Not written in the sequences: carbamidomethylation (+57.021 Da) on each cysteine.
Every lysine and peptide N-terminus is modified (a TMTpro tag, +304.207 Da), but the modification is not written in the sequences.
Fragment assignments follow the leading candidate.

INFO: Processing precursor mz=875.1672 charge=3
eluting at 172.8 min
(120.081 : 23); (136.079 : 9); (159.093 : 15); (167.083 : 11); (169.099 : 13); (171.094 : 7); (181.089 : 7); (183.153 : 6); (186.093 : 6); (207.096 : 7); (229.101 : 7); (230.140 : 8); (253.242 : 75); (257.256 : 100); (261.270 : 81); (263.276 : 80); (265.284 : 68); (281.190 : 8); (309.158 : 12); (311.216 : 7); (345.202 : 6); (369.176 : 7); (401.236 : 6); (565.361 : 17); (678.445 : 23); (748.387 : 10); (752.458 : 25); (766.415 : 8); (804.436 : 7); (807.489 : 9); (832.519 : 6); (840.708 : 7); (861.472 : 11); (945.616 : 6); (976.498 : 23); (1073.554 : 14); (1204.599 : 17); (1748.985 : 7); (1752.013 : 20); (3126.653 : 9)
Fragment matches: 752.46 = y4, 748.39 = b5, 861.47 = b6 +I, 976.50 = b7 +D, 1073.55 = b8 +P, 1204.60 = b9 +M
Peptide: SNGQGIDPMLLLTNLGMIK, good
Mods: only the fixed ones
Formula: C103[13C]14H201N25[15N]4O33S2
Precursor mass error: +2.4 ppm
Backbone bonds with an ion: 6 of 18
Order taken from the database: S1-G5, L10-L15, G16-K19

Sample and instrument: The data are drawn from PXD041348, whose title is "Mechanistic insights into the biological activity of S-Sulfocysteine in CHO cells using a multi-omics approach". Origin (species): Cricetulus griseus. Conditions of this sample: run type: fraction series; strain: CHO-K1 GS; material: cells; extract: tryptic peptides, high pH reversed-phase fraction; fraction: fraction 4. Proteolysis: trypsin. Note that the instrument was timsTOF Pro.